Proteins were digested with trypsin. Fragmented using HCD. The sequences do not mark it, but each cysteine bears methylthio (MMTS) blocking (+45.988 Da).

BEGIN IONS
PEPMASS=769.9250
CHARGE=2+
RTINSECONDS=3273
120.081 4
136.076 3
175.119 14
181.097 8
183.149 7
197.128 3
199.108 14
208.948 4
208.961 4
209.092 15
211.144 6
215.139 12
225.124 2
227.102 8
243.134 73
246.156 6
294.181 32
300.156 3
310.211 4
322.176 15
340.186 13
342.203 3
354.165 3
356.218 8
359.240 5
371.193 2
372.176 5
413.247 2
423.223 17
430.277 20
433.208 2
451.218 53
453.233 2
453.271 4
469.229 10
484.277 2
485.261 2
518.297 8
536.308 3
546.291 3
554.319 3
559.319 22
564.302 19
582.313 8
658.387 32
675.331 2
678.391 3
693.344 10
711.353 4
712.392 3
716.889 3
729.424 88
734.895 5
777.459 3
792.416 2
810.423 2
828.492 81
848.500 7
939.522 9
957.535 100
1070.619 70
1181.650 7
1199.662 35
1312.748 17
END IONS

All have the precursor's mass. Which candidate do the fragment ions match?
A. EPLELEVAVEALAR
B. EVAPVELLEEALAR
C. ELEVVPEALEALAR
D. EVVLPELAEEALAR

Select A (EPLELEVAVEALAR).

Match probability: 0.99
Matched peaks:
y1 +R: 175.119
y2 +A: 246.156
y3 +L: 359.240
y4 +A: 430.277
y5 +E: 559.319
y6 +V: 658.387
y7 +A: 729.424
y8 +V: 828.492
y9 +E: 957.535
y10 +L: 1070.619
y11 +E: 1199.662
y12 +L: 1312.748
b2 +EP: 227.102
b3 +L: 340.186
b4 +E: 469.229
b5 +L: 582.313
b6 +E: 711.353
b7 +V: 810.423
y4-NH3: 413.247
y7-NH3: 712.392
y9-H2O: 939.522
y11-H2O: 1181.650
b2-H2O: 209.092
b3-H2O: 322.176
b4-H2O: 451.218
b5-H2O: 564.302
b6-H2O: 693.344
b7-H2O: 792.416
a2: 199.108
a5: 554.319
int(PL-CO): 183.149
int(PL): 211.144
int(LE-CO): 215.139
int(LE-H2O): 225.124
int(LE): 243.134
int(EVA): 300.156
int(LEV): 342.203
int(ELE-H2O): 354.165
int(LEL): 356.218
int(AVEA): 371.193
int(ELE): 372.176
int(PLEL): 453.271
int(LELE): 485.261